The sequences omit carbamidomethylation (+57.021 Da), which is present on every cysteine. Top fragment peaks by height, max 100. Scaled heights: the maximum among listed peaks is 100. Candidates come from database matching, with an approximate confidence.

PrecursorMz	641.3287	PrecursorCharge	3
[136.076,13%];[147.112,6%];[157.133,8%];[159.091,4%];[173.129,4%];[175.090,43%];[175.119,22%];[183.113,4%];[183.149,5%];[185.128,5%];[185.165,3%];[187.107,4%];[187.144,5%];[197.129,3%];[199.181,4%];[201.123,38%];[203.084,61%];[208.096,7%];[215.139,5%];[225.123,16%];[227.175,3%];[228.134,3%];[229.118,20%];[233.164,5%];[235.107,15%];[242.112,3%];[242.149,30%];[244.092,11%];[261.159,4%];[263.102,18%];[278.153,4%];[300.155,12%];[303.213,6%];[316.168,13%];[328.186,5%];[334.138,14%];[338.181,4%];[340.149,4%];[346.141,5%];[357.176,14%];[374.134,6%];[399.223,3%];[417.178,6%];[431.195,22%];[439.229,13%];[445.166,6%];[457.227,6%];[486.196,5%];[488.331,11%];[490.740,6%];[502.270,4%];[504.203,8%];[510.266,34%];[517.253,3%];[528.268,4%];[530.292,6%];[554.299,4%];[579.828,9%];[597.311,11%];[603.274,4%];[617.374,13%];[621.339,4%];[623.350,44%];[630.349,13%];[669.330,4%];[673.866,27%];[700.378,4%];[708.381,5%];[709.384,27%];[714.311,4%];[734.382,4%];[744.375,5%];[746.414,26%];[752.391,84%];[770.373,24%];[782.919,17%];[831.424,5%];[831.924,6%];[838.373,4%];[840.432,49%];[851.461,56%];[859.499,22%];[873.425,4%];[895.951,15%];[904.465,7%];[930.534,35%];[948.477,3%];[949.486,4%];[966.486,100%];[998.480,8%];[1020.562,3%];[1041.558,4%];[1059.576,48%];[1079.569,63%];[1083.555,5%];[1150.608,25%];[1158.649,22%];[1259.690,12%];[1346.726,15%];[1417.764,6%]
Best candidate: LQDFASTVEALEEGKKR picked at isotope +1 (high, 90%)
PTMs: none
Elemental formula: C83H137N23O29
Intensity explained: 36%
Backbone bonds with an ion: 15 of 16
Protein match: Myosin-11 (MYH11, P35749)
Protein's organism: Homo sapiens
Precursor neutral mass: 1920.964 Da (M+1 peak)
Fragment matches: y1 = 175.12; b2-NH3 = 225.12; b2 = 242.15; int(VEA) = 300.16; y2 = 303.21; int(DFA) = 334.14; b3-NH3 = 340.15; b3 = 357.18; y4 = 488.33; y9(2+) = 530.29; y10(2+) = 579.83; y5 = 617.37; y11-H2O(2+) = 621.34; y11(2+) = 630.35; y12(2+) = 673.87; y13-H2O(2+) = 700.38; y13(2+) = 709.38; y6 = 746.41; y14(2+) = 782.92; y15-H2O(2+) = 831.42; y15-NH3(2+) = 831.92; y15(2+) = 840.43; y7 = 859.50; y16-NH3(2+) = 895.95; y16(2+) = 904.47; y8 = 930.53; y9-H2O = 1041.56; y9 = 1059.58; y10 = 1158.65; y11 = 1259.69; y12 = 1346.73; y13 = 1417.76

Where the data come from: The specimen is from Homo sapiens. Conditions of this sample: material: lung tissue; clinical group: adjacent non-malignant lung tissue; method: nanoLC-MS/MS, Q Exactive Plus, data-dependent, label-free. Proteins were digested with trypsin. MS2 fragmentation method: HCD.